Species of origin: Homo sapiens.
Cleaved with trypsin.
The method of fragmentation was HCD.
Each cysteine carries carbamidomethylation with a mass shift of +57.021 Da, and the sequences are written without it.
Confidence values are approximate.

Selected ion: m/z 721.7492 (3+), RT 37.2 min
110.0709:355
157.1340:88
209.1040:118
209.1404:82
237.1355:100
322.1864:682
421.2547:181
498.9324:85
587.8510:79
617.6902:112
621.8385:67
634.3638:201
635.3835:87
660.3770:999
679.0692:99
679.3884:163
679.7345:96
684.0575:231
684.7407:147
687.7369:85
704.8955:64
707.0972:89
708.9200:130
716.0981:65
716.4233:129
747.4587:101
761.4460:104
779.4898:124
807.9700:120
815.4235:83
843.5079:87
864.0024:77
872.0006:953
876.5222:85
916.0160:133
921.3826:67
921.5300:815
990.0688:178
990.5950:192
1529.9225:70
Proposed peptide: LAHVGEVRAQLLELPYARK, very likely, 90%
Theoretical neutral mass: 2162.2324 Da
Precursor error: -3.1 ppm
Intensity explained: 67%
Bond coverage: 6 of 18
Precursor neutral mass: 2162.226 Da
Stretches of unproven order: G5-E13, P15-K19
Ions assigned:
110.0709	imm. H
157.1340	a2
209.1040	int(AH)
209.1404	int(HV-CO)
237.1355	int(HV)
322.1864	b3
421.2547	b4
634.3638	y5
635.3835	b12-H2O++
660.3770	y17+++
684.0575	y18+++
747.4587	y6
872.0006	y15++
921.5300	y16++
990.0688	y17++